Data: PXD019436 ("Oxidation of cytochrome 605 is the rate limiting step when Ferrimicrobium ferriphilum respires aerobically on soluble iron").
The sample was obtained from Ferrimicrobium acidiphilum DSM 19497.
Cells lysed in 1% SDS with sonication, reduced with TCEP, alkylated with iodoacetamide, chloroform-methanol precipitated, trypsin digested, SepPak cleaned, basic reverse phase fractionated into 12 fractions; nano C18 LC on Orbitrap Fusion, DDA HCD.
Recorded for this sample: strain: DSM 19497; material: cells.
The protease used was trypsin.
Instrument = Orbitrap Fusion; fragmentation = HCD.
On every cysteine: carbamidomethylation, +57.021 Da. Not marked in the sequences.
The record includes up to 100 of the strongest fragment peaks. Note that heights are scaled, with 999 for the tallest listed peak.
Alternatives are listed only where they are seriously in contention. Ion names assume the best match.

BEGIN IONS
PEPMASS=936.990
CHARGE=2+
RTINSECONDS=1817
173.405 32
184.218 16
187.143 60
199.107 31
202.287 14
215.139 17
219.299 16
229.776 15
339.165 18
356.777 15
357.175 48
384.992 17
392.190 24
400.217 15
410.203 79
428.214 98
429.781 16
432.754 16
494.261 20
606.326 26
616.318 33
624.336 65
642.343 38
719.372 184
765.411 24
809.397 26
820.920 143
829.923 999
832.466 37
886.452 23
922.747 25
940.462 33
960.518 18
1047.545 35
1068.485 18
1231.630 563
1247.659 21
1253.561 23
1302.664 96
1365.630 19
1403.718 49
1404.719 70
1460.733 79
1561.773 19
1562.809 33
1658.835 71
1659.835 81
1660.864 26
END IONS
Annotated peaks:
mz,ion
187.143,a2
199.107,int. PT
215.139,b2
357.175,int. PTGT
428.214,int. PTGTA
494.261,y4
616.318,y11²⁺
624.336,b7-H2O
642.343,b7
719.372,y6
820.920,y16-H2O²⁺
829.923,y16²⁺
832.466,y7
960.518,y8
1047.545,y9
1231.630,y11
1302.664,y12
1403.718,y13
1404.719,y13 M+1
1460.733,y14
1561.773,y15
1658.835,y16
1659.835,y16 M+1
Putative peptide: TIPTGTAPSSQLPQAFEK - 0.99
Theoretical neutral mass: 1871.9629 Da
Intensity explained: 83%
Source protein: Pseudomonalisin (pcp3, A0A0D8FWC4)
Residues: 225-242
Organism: Ferrimicrobium acidiphilum
Measured neutral mass: 1871.965 Da
Order not fixed by the main ion series: T1-I2, P8-S9, P13-Q14, A15-K18